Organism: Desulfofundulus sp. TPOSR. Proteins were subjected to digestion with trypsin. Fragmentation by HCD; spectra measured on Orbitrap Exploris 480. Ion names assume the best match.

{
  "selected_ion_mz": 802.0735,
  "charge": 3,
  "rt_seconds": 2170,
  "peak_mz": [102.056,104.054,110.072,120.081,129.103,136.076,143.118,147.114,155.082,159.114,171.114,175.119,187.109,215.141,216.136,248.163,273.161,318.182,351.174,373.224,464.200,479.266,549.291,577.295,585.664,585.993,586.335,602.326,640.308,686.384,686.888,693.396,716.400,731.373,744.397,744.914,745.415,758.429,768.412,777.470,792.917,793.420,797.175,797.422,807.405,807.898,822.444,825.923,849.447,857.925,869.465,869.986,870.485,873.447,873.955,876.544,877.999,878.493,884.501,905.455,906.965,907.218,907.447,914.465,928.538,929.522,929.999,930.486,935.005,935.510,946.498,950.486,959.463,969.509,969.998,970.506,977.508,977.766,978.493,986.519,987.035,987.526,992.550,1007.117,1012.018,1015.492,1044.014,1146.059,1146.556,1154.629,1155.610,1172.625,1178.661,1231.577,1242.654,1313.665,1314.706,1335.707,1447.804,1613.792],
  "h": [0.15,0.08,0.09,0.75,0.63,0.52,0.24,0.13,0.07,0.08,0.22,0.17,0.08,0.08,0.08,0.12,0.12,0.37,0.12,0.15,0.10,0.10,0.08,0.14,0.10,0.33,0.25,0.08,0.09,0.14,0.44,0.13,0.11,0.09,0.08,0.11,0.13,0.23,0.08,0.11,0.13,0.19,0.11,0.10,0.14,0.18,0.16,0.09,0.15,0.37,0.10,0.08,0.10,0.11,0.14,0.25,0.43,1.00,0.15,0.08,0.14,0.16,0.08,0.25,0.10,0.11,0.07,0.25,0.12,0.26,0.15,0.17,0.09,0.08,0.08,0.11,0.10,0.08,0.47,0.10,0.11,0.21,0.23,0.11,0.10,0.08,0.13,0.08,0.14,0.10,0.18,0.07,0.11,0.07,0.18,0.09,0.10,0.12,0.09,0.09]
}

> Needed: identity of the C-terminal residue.
Lysine (K)

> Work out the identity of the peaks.
147.11 y(1) +K; 351.17 y(3) +GM[Oxidation]; 479.27 y(4) +K; 693.40 y(6) +TL; 822.44 y(7) +E; 992.55 y(9) +GI; 1155.61 y(10) +Y; 1242.65 y(11) +S; 1313.67 y(12) +A; 1613.79 y(15) +GNE; 807.41 y(15) 2+; 857.93 y(16) 2+ +T; 914.47 y(17) 2+ +L; 978.49 y(19) 2+ +GA; 1044.01 y(20) 2+ +M; 1146.06 y(22) 2+ +GF; 171.11 b(2) +IG; 318.18 b(3) +F; 129.10 y(1)-H2O; 825.92 y(16)-CH4SO 2+; 905.46 y(17)-H2O 2+; 946.50 y(19)-CH4SO 2+; 1012.02 y(20)-CH4SO 2+; 1231.58 b(13)-H2O; 143.12 a(2); 102.06 Imm-E; 104.05 Imm-M; 120.08 Imm-F; 136.08 Imm-Y; 1146.56 y(22) 2+ 13C

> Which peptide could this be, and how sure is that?
IGFMGALTGNEASYGIETLKGM[Oxidation]K [very high]

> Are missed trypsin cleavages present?
Yes; the enzyme missed 1, after K20.